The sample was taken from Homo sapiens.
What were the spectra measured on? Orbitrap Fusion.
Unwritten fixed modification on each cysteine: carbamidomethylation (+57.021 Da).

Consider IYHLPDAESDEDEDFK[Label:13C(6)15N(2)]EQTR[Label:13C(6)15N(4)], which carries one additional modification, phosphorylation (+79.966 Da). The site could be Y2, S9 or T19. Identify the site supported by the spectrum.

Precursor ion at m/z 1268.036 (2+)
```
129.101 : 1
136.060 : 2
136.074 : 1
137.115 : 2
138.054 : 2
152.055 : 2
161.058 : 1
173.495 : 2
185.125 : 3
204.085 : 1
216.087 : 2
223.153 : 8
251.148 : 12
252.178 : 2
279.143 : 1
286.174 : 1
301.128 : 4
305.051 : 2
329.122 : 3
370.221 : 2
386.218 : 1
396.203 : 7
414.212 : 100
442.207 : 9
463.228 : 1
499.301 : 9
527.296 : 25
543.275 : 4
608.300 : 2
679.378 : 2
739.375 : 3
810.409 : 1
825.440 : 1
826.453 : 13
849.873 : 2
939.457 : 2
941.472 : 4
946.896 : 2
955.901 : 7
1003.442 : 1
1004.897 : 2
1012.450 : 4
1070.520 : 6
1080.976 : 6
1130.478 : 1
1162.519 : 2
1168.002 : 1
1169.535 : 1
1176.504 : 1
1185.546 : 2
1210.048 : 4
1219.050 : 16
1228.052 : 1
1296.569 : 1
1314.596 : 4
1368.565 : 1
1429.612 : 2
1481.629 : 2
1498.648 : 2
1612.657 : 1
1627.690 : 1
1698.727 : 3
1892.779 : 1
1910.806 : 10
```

Agreement with b3 at 414.212, b4 at 527.296 and b6 at 739.375 is found for S9 but not for Y2. Agreement with y6 at 826.453, y8 at 1070.520 and y10 at 1314.596 is found for S9 but not for T19. So it is S9: IYHLPDAES[Phospho]DEDEDFK[Label:13C(6)15N(2)]EQTR[Label:13C(6)15N(4)].

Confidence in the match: secure, 99%
Peak identities:
- 414.212: b3
- 527.296: b4
- 1219.050: precursor-H3PO4++
- 826.453: y6
- 251.148: internal HL
- 1910.806: y16-H3PO4
- 499.301: a4
- 223.153: internal HL-CO
- 396.203: b3-H2O
- 955.901: y16-H3PO4++
- 1070.520: y8
- 1080.976: y18-H3PO4++
- 1314.596: y10
- 301.128: internal YH
- 543.275: y4
- 941.472: y7
- 739.375: b6
- 1698.727: y14-H3PO4
- 185.125: y1
- 679.378: y5
- 1185.546: y9
- 1162.519: y19-H3PO4++
- 939.457: b8
- 1498.648: y12-H3PO4
- 1429.612: y11
- 849.873: y14-H3PO4++
- 1004.897: y16++
- 286.174: y2
- 1296.569: y10-H2O
- 1627.690: y13-H3PO4
- 810.409: b7
- 386.218: a3
- 136.074: imm(Y)
- 463.228: internal HLPD